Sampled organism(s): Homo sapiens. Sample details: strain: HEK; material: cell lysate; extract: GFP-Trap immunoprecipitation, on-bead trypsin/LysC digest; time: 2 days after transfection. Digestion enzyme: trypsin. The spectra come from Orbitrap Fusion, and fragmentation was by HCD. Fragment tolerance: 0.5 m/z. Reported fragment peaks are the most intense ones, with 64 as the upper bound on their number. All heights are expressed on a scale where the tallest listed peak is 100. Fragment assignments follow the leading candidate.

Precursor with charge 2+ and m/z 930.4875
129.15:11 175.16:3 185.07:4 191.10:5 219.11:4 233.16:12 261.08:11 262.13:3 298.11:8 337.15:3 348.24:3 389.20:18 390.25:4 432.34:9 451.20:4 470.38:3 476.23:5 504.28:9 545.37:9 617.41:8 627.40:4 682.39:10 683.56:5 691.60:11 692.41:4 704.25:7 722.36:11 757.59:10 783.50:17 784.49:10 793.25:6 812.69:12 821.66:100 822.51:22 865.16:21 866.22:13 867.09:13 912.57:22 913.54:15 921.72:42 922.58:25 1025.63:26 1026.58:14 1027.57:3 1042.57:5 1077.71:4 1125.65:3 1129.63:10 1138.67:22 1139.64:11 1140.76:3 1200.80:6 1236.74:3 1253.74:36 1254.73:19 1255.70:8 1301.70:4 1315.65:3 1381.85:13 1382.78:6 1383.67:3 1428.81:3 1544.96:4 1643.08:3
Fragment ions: y(3) +REK at 432.34, y(4) +L at 545.37, y(5) +H at 682.39, y(6) +T at 783.50, y(7) +E at 912.57, y(8) +L at 1025.63, y(9) +I at 1138.67, y(10) +D at 1253.74, y(10) 2+ at 627.40, y(11) +K at 1381.85, y(11) 2+ at 691.60, y(12) +Y at 1544.96, y(13) 2+ +P at 821.66, y(14) 2+ +S at 865.16, b(2) +MS at 219.11, b(6) at 722.36, b(9) +ILE at 1077.71, b(11) +TH at 1315.65, b(12) +L at 1428.81, y(1)-H2O at 129.15, y(10)-NH3 at 1236.74, y(13)-H2O 2+ at 812.69, b(3)-H2O at 298.11, b(6)-H2O at 704.25, a(2) at 191.10, a(4) at 451.20, p-H2O 2+ at 921.72, y(5) M+1 at 683.56, y(6) M+1 at 784.49, y(7) M+1 at 913.54, y(8) M+1 at 1026.58, y(9) M+1 at 1139.64, y(10) M+1 at 1254.73, y(11) M+1 at 1382.78
Match: MSPYKDILETHLREK, probability 99%
Formula: C82H134N22O25S
Theoretical neutral mass: 1858.9611 Da
Precursor mass error: -0.4 ppm
Explained intensity: 69%
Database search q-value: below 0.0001
Source protein: DNA-dependent protein kinase catalytic subunit (PRKDC, P78527)
Taxon: Homo sapiens
Neutral mass: 1858.960 Da